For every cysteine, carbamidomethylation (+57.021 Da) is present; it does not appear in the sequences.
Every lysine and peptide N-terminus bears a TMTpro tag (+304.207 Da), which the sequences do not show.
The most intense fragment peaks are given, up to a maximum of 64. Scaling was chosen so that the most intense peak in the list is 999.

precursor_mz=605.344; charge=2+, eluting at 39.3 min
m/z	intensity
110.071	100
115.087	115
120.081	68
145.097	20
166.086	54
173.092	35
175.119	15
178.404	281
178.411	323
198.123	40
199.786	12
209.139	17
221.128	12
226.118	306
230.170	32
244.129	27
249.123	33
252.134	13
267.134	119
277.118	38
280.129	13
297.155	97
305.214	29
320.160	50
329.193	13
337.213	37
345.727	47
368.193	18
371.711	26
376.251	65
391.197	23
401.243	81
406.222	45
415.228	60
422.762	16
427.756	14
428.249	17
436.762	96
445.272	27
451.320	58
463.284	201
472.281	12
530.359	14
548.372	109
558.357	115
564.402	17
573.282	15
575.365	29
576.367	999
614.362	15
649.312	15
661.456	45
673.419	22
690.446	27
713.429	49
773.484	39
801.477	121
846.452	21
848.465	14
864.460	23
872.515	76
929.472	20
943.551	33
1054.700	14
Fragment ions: {"166.086": "y1", "267.134": "y2", "376.251": "b1", "463.284": "b2", "576.367": "b3", "673.419": "b4", "801.477": "b5", "872.515": "b6", "943.551": "b7", "249.123": "y2-H2O", "320.160": "y3-H2O", "391.197": "y4-H2O", "445.272": "b2-H2O", "558.357": "b3-H2O", "548.372": "a3", "773.484": "a5", "145.097": "AT-CO internal", "173.092": "AT internal", "198.123": "PQ-CO internal", "226.118": "PQ internal", "244.129": "AAT internal", "297.155": "PQA internal", "368.193": "PQAA internal", "120.081": "imm. F", "305.214": "whole tag"}
Interpretation: ASLPQAATF
Match probability: 0.99
Molecular formula: C49[13C]7H89N11[15N]2O16 | Theoretical neutral mass: 1208.6726 Da | Explained intensity: 60% | Bonds covered: 8 of 8 | Residues whose order the peaks leave open: none

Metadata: The biological source of the sample is Homo sapiens. Digested with trypsin. Mass spectrometer: Orbitrap Fusion Lumos. Fragmentation method: HCD.